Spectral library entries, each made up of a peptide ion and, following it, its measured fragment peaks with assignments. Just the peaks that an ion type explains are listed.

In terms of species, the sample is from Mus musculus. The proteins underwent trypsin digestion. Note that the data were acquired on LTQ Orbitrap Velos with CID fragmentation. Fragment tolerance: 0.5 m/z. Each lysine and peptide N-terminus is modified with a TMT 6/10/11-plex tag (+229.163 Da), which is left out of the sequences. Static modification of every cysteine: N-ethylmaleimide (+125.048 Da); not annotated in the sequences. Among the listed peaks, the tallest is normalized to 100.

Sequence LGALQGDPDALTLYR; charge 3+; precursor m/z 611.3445
[338.16,15](y2) [442.95,25](b7^2) [451.22,13](y3) [471.31,41](b3) [472.27,10](b3 13C) [474.72,93](y8^2) [491.49,9](b8^2) [532.54,11](y9^2)
[552.33,36](y4) [553.34,14](y4 13C) [584.44,100](b4 or b10^2) [640.75,15](b11^2) [665.40,19](y5) [666.44,10](y5 13C) [691.59,23](b12^2) [712.43,18](b5)
[713.44,9](b5 13C) [736.31,12](y6 or y14-H2O^2) [739.24,49](b13-H2O^2) [829.70,15](b14^2) [884.49,72](b7) [885.47,46](b7 13C) [948.48,68](y8) [1120.54,13](y10)
How sure: 0.99

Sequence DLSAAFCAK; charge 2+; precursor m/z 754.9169
[345.23,52](b1) [376.24,40](y1) [447.32,20](y2 or y5^2) [458.20,41](b2) [545.36,32](b3) [616.43,39](b4) [617.40,15](b4 13C) [675.46,77](y3)
[676.51,18](y3 13C) [687.29,68](b5) [688.13,18](b5 13C) [746.17,63](precursor-H2O^2) [822.30,100](y4) [834.38,54](b6) [893.40,68](y5) [964.44,61](y6)
[1051.50,89](y7) [1052.65,24](y7 13C) [1062.47,28](b7) [1133.40,32](b8) [1164.64,77](y8) [1165.54,15](y8 13C)
How sure: 0.99

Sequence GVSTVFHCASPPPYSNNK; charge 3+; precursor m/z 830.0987
[476.39,14](y6^2) [479.19,12](b7^2) [524.97,42](y7^2) [573.25,100](y8^2) [593.55,34](b8^2) [604.37,5](y3) [617.02,5](y9^2) [629.10,42](b9^2)
[663.29,32](b10-H2O^2) [672.54,84](b10^2) [691.32,11](y4) [721.06,13](b11^2) [818.31,5](b13^2) [820.45,14](b6) [821.42,8](b6 13C) [899.60,10](b14^2 or y13-H2O^2)
[951.42,16](y6) [952.48,11](y6 13C) [957.47,10](b7) [958.55,7](b7 13C) [1048.48,43](y7) [1049.51,25](y7 13C) [1145.54,69](y8) [1146.58,51](y8 13C)
[1232.49,13](y9) [1233.64,12](y9 13C) [1256.61,7](b9) [1257.50,5](b9 13C) [1303.66,5](y10) [1325.57,17](b10-H2O) [1343.59,45](b10) [1344.58,44](b10 13C)
How sure: 0.99

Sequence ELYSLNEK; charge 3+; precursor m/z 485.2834
[310.24,49](y3^2) [358.21,92](y1-H2O) [366.86,16](y4^2) [376.24,100](y1) [377.23,10](y1 13C) [409.27,95](b5-H2O^2) [418.28,42](b5^2) [475.36,28](b6^2)
[479.30,25](precursor-H2O^3) [505.31,44](y2) [539.84,79](b7^2) [602.27,61](y3-NH3) [603.29,13](y3-NH3 13C) [619.37,46](y3) [620.46,9](y3 13C) [635.31,28](b3)
[704.36,31](b4-H2O) [722.38,88](b4) [723.38,12](b4 13C) [835.45,48](b5) [836.41,10](b5 13C)
How sure: 0.99

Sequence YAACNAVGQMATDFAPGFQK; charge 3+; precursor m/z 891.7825
[376.35,3](y1) [403.39,14](y5^2) [504.38,4](y2) [682.56,20](b10^2) [708.55,3](y4) [718.06,13](b11^2) [768.62,9](b12^2) [805.50,82](y5)
[806.45,42](y5 13C) [817.37,9](b13-H2O^2 or b13-NH3^2) [826.34,11](b13^2) [876.49,20](y6) [877.52,12](y6 13C) [899.72,19](b14^2) [926.19,12](b15-H2O^2) [935.18,100](b15^2)
[948.39,5](b6) [1023.52,6](y7) [1047.38,20](b7) [1048.55,9](b7 13C) [1085.90,13](b18^2) [1138.46,3](y8) [1232.57,6](b9) [1233.52,6](b9 13C)
[1363.53,3](b10) [1364.58,2](b10 13C) [1434.61,2](b11) [1797.74,3](b14) [1868.77,5](b15)
How sure: 0.99